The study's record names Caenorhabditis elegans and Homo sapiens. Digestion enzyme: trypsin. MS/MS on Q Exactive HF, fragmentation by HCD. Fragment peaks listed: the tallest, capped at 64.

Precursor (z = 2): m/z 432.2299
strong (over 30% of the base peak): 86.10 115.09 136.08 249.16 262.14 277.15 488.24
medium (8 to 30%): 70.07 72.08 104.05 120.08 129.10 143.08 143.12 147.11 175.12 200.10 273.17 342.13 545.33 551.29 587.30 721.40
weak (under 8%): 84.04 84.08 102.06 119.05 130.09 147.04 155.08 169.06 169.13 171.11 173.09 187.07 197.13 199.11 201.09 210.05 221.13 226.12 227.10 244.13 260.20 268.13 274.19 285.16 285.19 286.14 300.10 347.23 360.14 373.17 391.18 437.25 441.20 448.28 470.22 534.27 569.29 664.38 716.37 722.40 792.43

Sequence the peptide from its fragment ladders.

The precursor at m/z 432.2299 with charge 2+ has a neutral mass of 862.445 Da.

y series, C-terminal end first, starting from the mass of water plus a proton (19.018):
y1 147.11: +128.09 = K
y2 262.14: +115.03 = D
y3 391.18: +129.04 = E
y4 488.24: +97.06 = P
y5 587.30: +99.06 = V
Taking the last y ion from MH+ leaves 276.15 = a gap that could be L/I + Y

The steps fix <276.15>VPEDK, where a mass stands for residues that they leave open.

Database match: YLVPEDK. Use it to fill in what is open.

276.15 = YL (calculated 276.147)
The peptide's calculated mass is 862.444 Da.

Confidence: high
Interpreted peaks: 70.07 [imm(P)], 72.08 [imm(V)], 84.04 [imm(E-H2O)], 84.08 [imm(K-NH3)], 86.10 [imm(L/I)], 102.06 [imm(E)], 129.10 [y1-H2O], 130.09 [y1-NH3], 136.08 [imm(Y)], 147.11 [y1], 169.13 [internal VP-CO], 197.13 [internal VP], 199.11 [internal PE-CO], 227.10 [internal PE], 244.13 [y2-H2O], 249.16 [a2], 262.14 [y2], 277.15 [b2], 342.13 [internal PED], 373.17 [y3-H2O], 391.18 [y3], 441.20 [internal VPED], 470.22 [y4-H2O], 488.24 [y4], 569.29 [y5-H2O], 587.30 [y5]
Further peaks fit a co-eluting peptide: AAGLNYVR [z=2] - 143.08 [b2], 175.12 [y1], 200.10 [b3], 274.19 [y2], 437.25 [y3], 551.29 [y4], 664.38 [y5], 721.40 [y6]